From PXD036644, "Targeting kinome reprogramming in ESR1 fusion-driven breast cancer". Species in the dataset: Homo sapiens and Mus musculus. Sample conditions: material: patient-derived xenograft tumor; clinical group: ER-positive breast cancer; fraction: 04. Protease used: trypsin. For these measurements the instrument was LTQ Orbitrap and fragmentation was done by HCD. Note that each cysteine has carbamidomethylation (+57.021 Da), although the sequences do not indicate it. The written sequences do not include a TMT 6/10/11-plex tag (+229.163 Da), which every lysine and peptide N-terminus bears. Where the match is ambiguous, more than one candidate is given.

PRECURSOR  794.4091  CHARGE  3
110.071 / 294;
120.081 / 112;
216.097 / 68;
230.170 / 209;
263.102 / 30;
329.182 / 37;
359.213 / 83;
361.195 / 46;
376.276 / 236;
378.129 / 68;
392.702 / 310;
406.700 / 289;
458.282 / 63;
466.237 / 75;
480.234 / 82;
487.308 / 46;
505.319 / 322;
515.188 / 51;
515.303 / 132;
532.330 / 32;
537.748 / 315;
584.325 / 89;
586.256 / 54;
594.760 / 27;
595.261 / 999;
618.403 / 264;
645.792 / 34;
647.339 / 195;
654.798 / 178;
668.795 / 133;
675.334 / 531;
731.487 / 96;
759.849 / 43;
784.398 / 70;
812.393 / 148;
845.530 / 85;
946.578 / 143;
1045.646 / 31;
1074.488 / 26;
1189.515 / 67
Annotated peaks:
imm H: 110.07
imm F: 120.08
internal-TN: 216.10
tag ion: 230.17
internal-FD: 263.10
internal-TNL: 329.18
b1: 359.21
y1: 376.28
internal-FDD: 378.13
b5 2+: 406.70
b2: 458.28
b6 2+: 480.23
a3: 487.31
y2: 505.32
internal-HFDD: 515.19
b3: 515.30
b7 2+: 537.75
b8-H2O 2+: 586.26
b8 2+: 595.26
y3: 618.40
a4: 647.34
b9 2+: 668.80
b4: 675.33
y4: 731.49
b11-H2O 2+: 759.85
a5: 784.40
b5: 812.39
y5: 845.53
y6: 946.58
y7: 1045.65
b7: 1074.49
b8: 1189.52
Possible identities: {"EVGCHFDDFVTNLIEK": "99%"}
Chemical formula: C101[13C]8H167N23[15N]2O32S
Error: -3.5 ppm
Intensity explained: 87%
Backbone bonds with an ion: 15 of 15
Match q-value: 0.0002
Protein: Sterol O-acyltransferase 1 (Soat1, Q61263)
Location: 58-73
Taxon: Mus musculus
Measured neutral mass: 2380.205 Da
Order taken from the database: none